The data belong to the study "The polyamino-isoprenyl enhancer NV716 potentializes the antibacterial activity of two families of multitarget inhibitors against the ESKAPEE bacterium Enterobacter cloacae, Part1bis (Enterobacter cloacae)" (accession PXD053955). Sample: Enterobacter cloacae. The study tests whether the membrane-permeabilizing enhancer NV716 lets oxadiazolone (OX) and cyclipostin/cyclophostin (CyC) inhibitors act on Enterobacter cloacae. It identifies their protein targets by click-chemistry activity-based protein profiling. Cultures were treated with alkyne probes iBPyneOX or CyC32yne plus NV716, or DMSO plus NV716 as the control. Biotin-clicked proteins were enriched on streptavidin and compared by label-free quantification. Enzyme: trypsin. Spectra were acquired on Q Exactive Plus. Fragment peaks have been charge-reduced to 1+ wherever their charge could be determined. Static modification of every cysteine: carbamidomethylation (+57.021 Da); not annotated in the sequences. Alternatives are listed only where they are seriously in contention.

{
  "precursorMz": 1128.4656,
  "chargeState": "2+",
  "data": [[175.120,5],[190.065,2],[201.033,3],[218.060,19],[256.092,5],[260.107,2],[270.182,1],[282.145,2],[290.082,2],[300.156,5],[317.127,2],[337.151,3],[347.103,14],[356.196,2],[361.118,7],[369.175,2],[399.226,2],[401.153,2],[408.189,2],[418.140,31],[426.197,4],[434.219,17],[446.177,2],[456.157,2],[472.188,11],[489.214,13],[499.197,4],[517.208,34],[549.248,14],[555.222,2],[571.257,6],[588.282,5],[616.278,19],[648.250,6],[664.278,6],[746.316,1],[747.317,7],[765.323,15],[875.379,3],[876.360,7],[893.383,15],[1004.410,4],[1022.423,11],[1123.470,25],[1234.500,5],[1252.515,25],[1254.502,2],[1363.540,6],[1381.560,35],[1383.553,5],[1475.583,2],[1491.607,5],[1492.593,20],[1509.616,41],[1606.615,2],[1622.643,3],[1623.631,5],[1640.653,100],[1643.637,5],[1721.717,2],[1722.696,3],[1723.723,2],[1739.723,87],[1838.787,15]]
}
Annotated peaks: 175.12 is y1 | 434.22 is y3 | 549.25 is y4 | 664.28 is y5 | 765.32 is y6 | 893.38 is y7 | 1022.42 is y8 | 1123.47 is y9 | 1252.52 is y10 | 1381.56 is y11 | 1509.62 is y12 | 1640.65 is y13 | 1739.72 is y14 | 1838.79 is y15 | 218.06 is b2 | 347.10 is b3 | 418.14 is b4 | 517.21 is b5 | 616.28 is b6 | 747.32 is b7 | 875.38 is b8 | 1004.41 is b9 | 1234.50 is b11 | 1363.54 is b12 | 1491.61 is b13 | 876.36 is y7-NH3 | 1492.59 is y12-NH3 | 746.32 is y12-H2O++ | 1622.64 is y13-H2O | 1623.63 is y13-NH3 | 1721.72 is y14-H2O | 1722.70 is y14-NH3 | 499.20 is b5-H2O | 190.07 is a2 | 489.21 is a5 | 588.28 is a6 | 260.11 is int MQ | 270.18 is int AVV | 282.15 is int EAV-H2O | 290.08 is int CE | 300.16 is int EAV | 361.12 is int CEA | 399.23 is int EAVV
Interpretation: GCEAVVMQEETEQTDDCVR (almost certain)
Modifications: only the fixed ones
Elemental formula: C87H142N26O38S3
Monoisotopic mass: 2254.9140 Da
Error: +1.2 ppm
Bond coverage: 16 of 18
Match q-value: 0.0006
From protein: Molybdopterin molybdenumtransferase (moeA, A0A7H8UME3)
Observed mass: 2254.917 Da
Order not fixed by the main ion series: G1-C2, C17-V18